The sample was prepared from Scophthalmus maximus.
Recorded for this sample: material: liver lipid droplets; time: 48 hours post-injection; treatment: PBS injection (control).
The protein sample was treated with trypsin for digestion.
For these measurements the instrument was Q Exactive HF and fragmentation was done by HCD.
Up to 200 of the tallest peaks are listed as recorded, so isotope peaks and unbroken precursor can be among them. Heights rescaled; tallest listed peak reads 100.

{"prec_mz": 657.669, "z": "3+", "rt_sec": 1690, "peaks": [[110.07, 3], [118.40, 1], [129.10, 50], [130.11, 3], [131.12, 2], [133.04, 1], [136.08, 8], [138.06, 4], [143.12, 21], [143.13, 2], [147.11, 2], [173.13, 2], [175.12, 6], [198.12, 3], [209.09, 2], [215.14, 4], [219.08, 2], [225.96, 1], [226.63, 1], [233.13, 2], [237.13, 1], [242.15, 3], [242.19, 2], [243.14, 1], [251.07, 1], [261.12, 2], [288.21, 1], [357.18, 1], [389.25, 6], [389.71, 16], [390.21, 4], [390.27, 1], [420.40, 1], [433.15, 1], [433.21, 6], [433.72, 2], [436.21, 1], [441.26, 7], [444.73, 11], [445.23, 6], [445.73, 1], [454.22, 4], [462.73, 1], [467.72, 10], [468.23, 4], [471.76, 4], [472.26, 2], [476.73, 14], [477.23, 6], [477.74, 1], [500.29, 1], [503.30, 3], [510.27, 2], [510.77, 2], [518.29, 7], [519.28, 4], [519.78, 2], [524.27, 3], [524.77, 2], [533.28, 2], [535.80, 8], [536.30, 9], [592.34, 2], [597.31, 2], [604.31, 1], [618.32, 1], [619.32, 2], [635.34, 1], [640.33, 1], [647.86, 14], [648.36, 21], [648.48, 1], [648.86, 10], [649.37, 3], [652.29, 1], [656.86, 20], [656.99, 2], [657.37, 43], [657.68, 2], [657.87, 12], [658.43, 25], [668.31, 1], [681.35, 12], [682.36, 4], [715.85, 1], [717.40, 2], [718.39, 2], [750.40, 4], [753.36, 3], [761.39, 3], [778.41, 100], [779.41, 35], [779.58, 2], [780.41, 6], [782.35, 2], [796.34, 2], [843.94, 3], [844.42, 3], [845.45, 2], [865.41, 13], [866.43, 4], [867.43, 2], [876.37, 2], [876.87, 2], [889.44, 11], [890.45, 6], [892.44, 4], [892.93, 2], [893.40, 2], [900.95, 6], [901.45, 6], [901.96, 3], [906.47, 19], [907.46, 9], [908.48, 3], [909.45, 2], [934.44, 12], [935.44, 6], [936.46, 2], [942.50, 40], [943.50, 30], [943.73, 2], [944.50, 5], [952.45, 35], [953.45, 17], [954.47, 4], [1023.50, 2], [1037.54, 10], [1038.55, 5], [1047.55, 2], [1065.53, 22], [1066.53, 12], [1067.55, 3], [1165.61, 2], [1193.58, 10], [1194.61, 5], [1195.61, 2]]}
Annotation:
136.08,immonium Y
143.12,a(1)
175.12,y(1)
215.14,int(TI)
233.13,int(PY-CO)
242.15,int(IQ)
261.12,int(PY)
389.25,y(3)
389.71,y(6)++
390.21,y(6)++ isotope
433.21,b(7)++
441.26,b(3)
444.73,y(7)-H2O++
445.23,y(7)-H2O++ isotope
467.72,b(8)-H2O++
468.23,b(8)-H2O++ isotope
476.73,b(8)++
477.23,b(8)++ isotope
500.29,y(4)-H2O
518.29,y(4)
524.27,b(9)-H2O++
533.28,b(9)++
597.31,b(10)++
681.35,y(5)
682.36,y(5) isotope
750.40,b(6)
761.39,y(6)-NH3
778.41,y(6)
779.41,y(6) isotope
780.41,y(6) 2nd isotope
865.41,b(7)
889.44,y(7)-NH3
890.45,y(7)-NH3 isotope
892.44,y(15)-NH3++
900.95,y(15)++
901.45,y(15)++ isotope
906.47,y(7)
934.44,b(8)-H2O
935.44,b(8)-H2O isotope
952.45,b(8)
953.45,b(8) isotope
1037.54,a(9)
1038.55,a(9) isotope
1065.53,b(9)
1066.53,b(9) isotope
1067.55,b(9) 2nd isotope
1193.58,b(10)
Ranked matches:
- (cam)-INRPPDDSIQPYETIR - 0.80
Measured neutral mass: 1969.985 Da